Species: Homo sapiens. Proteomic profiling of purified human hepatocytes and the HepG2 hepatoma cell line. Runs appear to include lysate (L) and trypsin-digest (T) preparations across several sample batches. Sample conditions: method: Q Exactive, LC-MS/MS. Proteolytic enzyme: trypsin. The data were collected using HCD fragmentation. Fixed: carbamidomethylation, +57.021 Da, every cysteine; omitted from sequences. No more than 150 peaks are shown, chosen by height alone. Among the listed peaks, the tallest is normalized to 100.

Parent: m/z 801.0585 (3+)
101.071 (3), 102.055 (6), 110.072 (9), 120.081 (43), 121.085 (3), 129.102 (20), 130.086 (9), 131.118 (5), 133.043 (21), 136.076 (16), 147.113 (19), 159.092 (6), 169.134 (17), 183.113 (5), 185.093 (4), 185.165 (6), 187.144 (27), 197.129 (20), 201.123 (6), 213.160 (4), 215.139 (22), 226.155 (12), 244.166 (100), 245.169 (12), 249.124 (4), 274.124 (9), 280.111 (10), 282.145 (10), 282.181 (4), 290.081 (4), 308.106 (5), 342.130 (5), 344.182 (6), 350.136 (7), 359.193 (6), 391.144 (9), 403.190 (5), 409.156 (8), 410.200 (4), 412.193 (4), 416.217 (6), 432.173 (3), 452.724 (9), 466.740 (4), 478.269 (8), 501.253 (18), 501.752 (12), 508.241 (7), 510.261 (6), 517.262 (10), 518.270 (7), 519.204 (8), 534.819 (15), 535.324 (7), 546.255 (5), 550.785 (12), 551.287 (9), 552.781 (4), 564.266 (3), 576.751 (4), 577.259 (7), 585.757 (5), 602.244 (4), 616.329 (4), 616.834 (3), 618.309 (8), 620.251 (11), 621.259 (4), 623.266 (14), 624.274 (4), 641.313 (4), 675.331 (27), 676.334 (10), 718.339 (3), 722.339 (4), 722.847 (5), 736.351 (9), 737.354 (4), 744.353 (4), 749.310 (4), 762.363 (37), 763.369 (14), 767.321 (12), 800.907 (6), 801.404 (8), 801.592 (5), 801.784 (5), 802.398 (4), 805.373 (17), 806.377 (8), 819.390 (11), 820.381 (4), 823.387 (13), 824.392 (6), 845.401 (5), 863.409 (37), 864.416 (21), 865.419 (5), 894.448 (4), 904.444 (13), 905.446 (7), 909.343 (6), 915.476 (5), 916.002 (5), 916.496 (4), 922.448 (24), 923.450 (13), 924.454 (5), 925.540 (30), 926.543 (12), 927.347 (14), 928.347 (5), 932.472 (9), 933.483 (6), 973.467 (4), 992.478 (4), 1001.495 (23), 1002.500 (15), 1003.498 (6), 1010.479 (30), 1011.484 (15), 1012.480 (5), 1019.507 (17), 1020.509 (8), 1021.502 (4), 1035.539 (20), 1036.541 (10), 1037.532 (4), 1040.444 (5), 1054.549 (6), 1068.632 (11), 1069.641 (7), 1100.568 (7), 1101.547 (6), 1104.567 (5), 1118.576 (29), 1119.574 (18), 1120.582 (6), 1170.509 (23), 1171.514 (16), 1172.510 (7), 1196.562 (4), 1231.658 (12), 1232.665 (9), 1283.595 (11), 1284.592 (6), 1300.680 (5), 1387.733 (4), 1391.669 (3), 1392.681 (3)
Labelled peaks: 147.11: y1 +K, 244.17: y2 +P, 359.19: y3 +D, 416.22: y4 +G, 517.26: y5 +T, 618.31: y6 +T, 675.33: y7 +G, 762.36: y8 +S, 863.41: y9 +T, 1010.48: y10 +F, 1170.51: y11 +C, 585.76: y11++, 1283.60: y12 +I, 197.13: b2 +PV, 478.27: b5 +PPS, 819.39: b8 +PED, 932.47: b9 +L, 1019.51: b10 +S, 1118.58: b11 +V, 1231.66: b12 +I, 129.10: y1-H2O, 130.09: y1-NH3, 226.16: y2-H2O, 744.35: y8-H2O, 845.40: y9-H2O, 992.48: y10-H2O, 576.75: y11-H2O++, 1001.50: b10-H2O, 1100.57: b11-H2O, 169.13: a2, 183.11: int. LS-H2O, 185.09: int. PS, 185.17: int. VI-CO, 201.12: int. LS, 213.16: int. VI, 249.12: int. FT, 274.12: int. IC, 280.11: int. CF-CO, 282.15: int. PPS, 308.11: int. CF, 342.13: int. PED, 391.14: int. CFT-H2O, 409.16: int. CFT, 508.24: int. PPSPE, 623.27: int. PPSPED, 641.31: int. PEDLSV, 102.06: imm E, 120.08: imm F, 133.04: imm C(cam), 121.09: imm F isotope, 245.17: y2 isotope, 518.27: y5 isotope, 624.27: int. PPSPED isotope, 676.33: y7 isotope, 763.37: y8 isotope, 864.42: y9 isotope, 865.42: y9 2nd isotope, 933.48: b9 isotope, 1002.50: b10-H2O isotope, 1003.50: b10-H2O 2nd isotope, 1011.48: y10 isotope, 1012.48: y10 2nd isotope, 1020.51: b10 isotope, 1119.57: b11 isotope, 1120.58: b11 2nd isotope, 1171.51: y11 isotope, 1172.51: y11 2nd isotope, 1232.67: b12 isotope, 1284.59: y12 isotope
Peptide call: PVPPSPEDLSVICFTSGTTGDPK
Assignment confidence: 99%
Also possible: none close
Modified residues: only the fixed ones; Chemical formula: C105H165N25O37S; Protein: Long-chain-fatty-acid--CoA ligase 5 (ACSL5, Q9ULC5); Residues: 247-269; Protein's organism: Homo sapiens